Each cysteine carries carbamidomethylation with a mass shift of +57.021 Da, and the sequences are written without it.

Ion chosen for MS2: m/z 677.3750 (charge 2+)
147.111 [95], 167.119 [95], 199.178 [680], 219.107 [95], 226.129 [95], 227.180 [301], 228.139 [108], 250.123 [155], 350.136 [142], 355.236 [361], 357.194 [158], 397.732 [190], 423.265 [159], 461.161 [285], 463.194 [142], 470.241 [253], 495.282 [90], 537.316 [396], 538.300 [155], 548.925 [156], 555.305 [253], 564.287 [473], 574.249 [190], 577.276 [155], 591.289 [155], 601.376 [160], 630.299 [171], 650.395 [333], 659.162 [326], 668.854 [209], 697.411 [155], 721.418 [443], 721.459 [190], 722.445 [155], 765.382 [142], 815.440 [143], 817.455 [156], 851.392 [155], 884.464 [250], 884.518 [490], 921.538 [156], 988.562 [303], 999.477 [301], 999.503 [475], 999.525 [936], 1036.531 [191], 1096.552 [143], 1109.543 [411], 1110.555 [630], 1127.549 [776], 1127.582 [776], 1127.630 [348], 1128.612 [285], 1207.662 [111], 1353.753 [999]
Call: LIQDYAINYLK
Assignment confidence: 0.99
Intensity explained: 49% | Bonds covered: 7 of 10 | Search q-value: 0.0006 | From protein: PDZ domain-containing protein (D915_003152, A0A4E0RGK2) | Position in protein: 548-558 | Order not fixed by the main ion series: D4-Y5, Y9-L10
Fragment assignments: 1353.753 -> precursor | 999.525 -> y8 | 1127.582 -> y9 | 199.178 -> a2 | 1110.555 -> y9-NH3 | 564.287 -> y9++ | 721.418 -> y6 | 1109.543 -> y9-H2O | 537.316 -> y4 | 355.236 -> b3 | 650.395 -> y5 | 227.180 -> b2 | 668.854 -> precursor-NH3++ | 423.265 -> y3 | 817.455 -> b7 | 350.136 -> internal DYA | 1207.662 -> b10 | 147.111 -> y1

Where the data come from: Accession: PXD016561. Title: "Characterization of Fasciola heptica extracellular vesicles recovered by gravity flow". The sample under study is from Fasciola hepatica. The peptides come from proteins digested with trypsin.